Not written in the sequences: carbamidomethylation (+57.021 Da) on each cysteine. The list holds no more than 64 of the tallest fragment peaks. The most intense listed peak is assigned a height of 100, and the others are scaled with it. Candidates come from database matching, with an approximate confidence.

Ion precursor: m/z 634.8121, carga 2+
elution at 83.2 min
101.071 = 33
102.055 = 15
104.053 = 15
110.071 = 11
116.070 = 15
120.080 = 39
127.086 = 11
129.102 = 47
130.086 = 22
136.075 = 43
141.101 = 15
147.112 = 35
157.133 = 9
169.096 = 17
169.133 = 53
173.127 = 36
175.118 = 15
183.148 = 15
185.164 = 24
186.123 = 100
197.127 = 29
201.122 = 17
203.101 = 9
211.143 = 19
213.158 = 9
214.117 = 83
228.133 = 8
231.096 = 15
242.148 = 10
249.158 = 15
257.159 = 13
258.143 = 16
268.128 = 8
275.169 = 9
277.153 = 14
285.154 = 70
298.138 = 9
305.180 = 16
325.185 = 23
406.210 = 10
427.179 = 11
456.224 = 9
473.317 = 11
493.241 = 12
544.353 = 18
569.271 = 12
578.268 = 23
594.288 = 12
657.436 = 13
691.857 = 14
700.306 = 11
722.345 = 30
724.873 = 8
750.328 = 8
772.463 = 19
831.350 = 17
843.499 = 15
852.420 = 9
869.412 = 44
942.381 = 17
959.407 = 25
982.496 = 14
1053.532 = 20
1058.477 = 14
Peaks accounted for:
| m/z | ion |
|---|---|
| 147.112 | y1 +K |
| 275.169 | y2 +Q |
| 406.210 | y3 +M |
| 569.271 | y4 +Y |
| 700.306 | y5 +M |
| 831.350 | y6 +M |
| 959.407 | y7 +Q |
| 1058.477 | y8 +V |
| 578.268 | y9++ +P |
| 211.143 | b2 +IP |
| 129.102 | y1-H2O |
| 130.086 | y1-NH3 |
| 257.159 | y2-H2O |
| 258.143 | y2-NH3 |
| 942.381 | y7-NH3 |
| 183.148 | a2 |
| 325.185 | internal PVQ |
| 456.224 | internal PVQM |
| 750.328 | internal PVQMMY |
| 101.071 | imm(Q) |
| 104.053 | imm(M) |
| 136.075 | imm(Y) |
Putative peptide: IPVQMMYMQK, probability 0.99
Elemental formula: C56H93N13O14S3
Calculated mass: 1267.6127 Da
Precursor mass error: -2.4 ppm
Backbone bonds with an ion: 9 of 9
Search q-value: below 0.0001
Measured neutral mass: 1267.610 Da
Residues whose order the peaks leave open: none
Probably mixed in: NVAIFGATGMTGK, charge 2, m/z 633.83; its peaks: b2 214.117, b3 285.154, y3 305.180, y5 493.241, y6 594.288, y8 722.345, y9 869.412, y10 982.496, y11 1053.532

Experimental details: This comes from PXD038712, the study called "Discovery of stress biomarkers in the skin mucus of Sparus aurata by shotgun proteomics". Sample: Sparus aurata. For digestion, trypsin was used. Instrument for these spectra: Q Exactive.